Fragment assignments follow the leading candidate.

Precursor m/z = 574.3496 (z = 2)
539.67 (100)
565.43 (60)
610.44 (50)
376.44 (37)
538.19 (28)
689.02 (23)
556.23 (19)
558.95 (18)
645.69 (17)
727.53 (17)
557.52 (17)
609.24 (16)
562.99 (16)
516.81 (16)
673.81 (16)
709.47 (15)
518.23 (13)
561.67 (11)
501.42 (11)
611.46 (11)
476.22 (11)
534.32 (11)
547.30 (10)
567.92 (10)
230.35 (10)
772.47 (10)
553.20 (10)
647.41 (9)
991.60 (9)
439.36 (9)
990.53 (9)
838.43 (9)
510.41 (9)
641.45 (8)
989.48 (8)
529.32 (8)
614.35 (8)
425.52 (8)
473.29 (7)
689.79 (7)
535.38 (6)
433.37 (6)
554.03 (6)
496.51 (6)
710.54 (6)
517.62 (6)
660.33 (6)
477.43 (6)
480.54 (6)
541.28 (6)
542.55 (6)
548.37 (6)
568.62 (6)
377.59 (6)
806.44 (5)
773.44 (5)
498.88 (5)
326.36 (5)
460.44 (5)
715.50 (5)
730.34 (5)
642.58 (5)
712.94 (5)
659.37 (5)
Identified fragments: y1 +K[TMT6plex] (376.44); y2 +Y (539.67); y3 +A (610.44); y4 +V (709.47); y5 +E (838.43); b4 (439.36); b5 +V (538.19); b6 +A (609.24); b7 +Y (772.47); precursor-18(2+) (565.43); y1 13C (377.59); y3 13C (611.46); y4 13C (710.54); b7 13C (773.44)
Potential peptides:
  LPVEVAYK[TMT6plex] [0.99]
Error: -0.4 ppm
Intensity explained: 44%
Bonds covered: 5 of 7
From protein: Plectin (Plec, Q9QXS1)
Protein's organism: Mus musculus
Measured neutral mass: 1146.685 Da
Order not fixed by the main ion series: L1-V3

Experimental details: Sample organism: Mus musculus. Sample conditions: strain: C2C12; material: myoblast cells; treatment: APEX-galectin-1 proximity labeling; extract: streptavidin enrichment of biotinylated proteins. The proteins were cleaved with trypsin. Fragmentation by CID; spectra measured on Orbitrap Fusion. Fragments were measured at unit resolution, so match them within 0.5 m/z.